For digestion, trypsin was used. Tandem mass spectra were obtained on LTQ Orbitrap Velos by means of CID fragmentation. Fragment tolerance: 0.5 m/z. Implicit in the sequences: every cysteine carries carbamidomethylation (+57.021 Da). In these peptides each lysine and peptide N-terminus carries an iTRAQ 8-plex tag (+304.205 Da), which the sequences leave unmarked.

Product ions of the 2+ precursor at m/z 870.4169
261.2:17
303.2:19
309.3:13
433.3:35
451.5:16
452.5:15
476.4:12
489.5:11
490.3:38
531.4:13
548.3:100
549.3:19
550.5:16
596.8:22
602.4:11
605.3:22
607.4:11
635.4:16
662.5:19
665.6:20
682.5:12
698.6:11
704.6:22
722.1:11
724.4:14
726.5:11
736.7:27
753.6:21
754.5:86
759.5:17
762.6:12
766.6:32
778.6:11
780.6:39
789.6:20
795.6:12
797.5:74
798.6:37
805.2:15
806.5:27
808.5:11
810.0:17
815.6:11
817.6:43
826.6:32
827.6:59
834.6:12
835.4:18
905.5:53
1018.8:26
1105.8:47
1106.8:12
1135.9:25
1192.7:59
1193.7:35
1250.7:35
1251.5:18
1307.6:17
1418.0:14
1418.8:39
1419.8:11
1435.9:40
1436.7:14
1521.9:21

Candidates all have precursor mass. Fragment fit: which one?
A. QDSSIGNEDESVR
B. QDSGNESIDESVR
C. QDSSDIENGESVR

Pick A, QDSSIGNEDESVR. The b and y ions that match come to 15 for A, 13 for B and 13 for C.

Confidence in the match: high
Peak annotations: 548.3 b2, 1192.7 y11, 905.5 y8, 1105.8 y10, 817.6 b5-H2O, 490.3 y4, 1193.7 y11 isotope, 1250.7 b9, 433.3 b1, 1018.8 y9, 596.8 y11++, 605.3 y5, 549.3 b2 isotope, 835.4 b5, 1251.5 b9 isotope, 1307.6 y12, 635.4 b3, 531.4 b2-NH3, 1106.8 y10 isotope, 607.4 a3